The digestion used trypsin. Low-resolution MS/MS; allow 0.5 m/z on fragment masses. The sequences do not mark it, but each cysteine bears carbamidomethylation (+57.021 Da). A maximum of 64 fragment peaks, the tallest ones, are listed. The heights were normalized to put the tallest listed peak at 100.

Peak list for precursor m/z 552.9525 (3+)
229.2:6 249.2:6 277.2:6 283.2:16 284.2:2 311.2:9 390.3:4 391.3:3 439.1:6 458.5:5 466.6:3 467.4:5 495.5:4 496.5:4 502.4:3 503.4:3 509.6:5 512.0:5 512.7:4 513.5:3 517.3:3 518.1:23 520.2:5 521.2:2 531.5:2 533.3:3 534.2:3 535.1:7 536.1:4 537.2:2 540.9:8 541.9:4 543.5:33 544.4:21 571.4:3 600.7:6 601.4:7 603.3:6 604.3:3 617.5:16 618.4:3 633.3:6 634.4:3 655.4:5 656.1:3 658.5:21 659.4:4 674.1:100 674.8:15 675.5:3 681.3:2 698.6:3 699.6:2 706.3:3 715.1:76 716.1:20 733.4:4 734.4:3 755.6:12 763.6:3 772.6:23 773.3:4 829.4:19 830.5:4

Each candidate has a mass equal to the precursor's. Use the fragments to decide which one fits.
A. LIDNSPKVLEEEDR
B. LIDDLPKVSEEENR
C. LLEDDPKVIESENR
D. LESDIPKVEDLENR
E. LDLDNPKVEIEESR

E
Counting the matched b and y ions gives 6 for A, 7 for B, 5 for C, 3 for D and 13 for E.

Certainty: 0.99
Peak labels: 520.2 (y4+); 633.3 (y5+ +I); 543.5 (y9++); 658.5 (y11++ +DN); 715.1 (y12++ +L); 772.6 (y13++ +D); 229.2 (b2+ +LD); 521.2 (y4+ isotope); 634.4 (y5+ isotope)